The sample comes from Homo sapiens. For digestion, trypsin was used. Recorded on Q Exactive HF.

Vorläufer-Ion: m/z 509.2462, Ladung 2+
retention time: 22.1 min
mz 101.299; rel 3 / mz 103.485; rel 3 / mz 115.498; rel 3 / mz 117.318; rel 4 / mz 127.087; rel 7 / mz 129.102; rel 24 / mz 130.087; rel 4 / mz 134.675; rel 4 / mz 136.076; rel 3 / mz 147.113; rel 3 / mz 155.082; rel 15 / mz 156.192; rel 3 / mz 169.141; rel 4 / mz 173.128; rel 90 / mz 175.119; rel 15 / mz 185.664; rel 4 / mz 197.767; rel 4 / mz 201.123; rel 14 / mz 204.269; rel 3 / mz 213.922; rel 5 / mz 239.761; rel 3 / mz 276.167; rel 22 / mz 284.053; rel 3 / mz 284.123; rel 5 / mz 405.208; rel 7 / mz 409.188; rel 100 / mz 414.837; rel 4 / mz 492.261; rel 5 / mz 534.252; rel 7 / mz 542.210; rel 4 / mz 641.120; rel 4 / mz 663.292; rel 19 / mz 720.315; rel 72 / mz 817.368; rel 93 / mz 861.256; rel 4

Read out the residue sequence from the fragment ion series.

Neutral precursor mass: 1016.478 Da, from m/z 509.2462 at charge 2+.

y series, C-terminal end first, starting from the mass of water plus a proton (19.018):
y1 175.119: +156.101 = R
y2 276.167: +101.048 = T
y3 405.208: +129.041 = E
y4 534.252: +129.044 = E
y5 663.292: +129.040 = E
y6 720.315: +57.023 = G
y7 817.368: +97.053 = P
What remains between the final y ion and the whole peptide (MH+)? 200.12 = a gap consistent with L/I + S, or T + V

These steps get as far as [200.12]PGEEETR, leaving the gaps open.

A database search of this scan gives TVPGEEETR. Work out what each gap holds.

200.12: TV, 200.116 by calculation
Whole peptide: calculated 1016.477 Da, measured 1016.478.

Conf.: very strong, 99%
Explained peaks:
127.087 int(PG-CO)
155.082 int(PG)
173.128 a2
175.119 y1
201.123 b2
276.167 y2
284.123 int(PGE)
405.208 y3
409.188 y7 2+
534.252 y4
542.210 int(PGEEE)
663.292 y5
720.315 y6
817.368 y7